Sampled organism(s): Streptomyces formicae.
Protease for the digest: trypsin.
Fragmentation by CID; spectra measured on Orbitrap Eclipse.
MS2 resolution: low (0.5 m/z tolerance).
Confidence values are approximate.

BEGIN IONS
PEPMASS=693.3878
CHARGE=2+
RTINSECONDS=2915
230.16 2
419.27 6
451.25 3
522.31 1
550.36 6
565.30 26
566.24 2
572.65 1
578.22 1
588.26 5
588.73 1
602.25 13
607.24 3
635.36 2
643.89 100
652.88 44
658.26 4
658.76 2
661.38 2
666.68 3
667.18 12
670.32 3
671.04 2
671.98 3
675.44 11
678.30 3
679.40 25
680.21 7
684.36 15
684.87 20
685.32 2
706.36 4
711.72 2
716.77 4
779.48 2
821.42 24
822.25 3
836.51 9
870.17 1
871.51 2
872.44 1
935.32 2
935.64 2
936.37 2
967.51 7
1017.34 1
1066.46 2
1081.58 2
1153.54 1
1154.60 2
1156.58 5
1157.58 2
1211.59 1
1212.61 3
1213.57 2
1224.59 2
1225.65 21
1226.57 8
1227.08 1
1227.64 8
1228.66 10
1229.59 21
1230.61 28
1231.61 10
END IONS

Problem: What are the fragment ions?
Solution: 451.25 y1 +K[+304.2071]; 565.30 y2 +N; 836.51 y5 +GVD; 967.51 y6 +M; 419.27 b1 +[+304.2071]-N; 550.36 b2 +M; 607.24 b3 +G; 706.36 b4 +V; 821.42 b5 +D; 522.31 a2; 684.36 p-18^2+; 566.24 y2 M+1; 822.25 b5 M+1

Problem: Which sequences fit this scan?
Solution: [+304.2071]-NMGVDNK[+304.2071] 0.99

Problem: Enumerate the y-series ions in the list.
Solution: y1, y2, y5 and y6.

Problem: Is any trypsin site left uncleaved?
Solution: None.

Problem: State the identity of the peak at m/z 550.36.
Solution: m/z 550.36 represents b2, namely the first 2 residues (NM), charge 1+.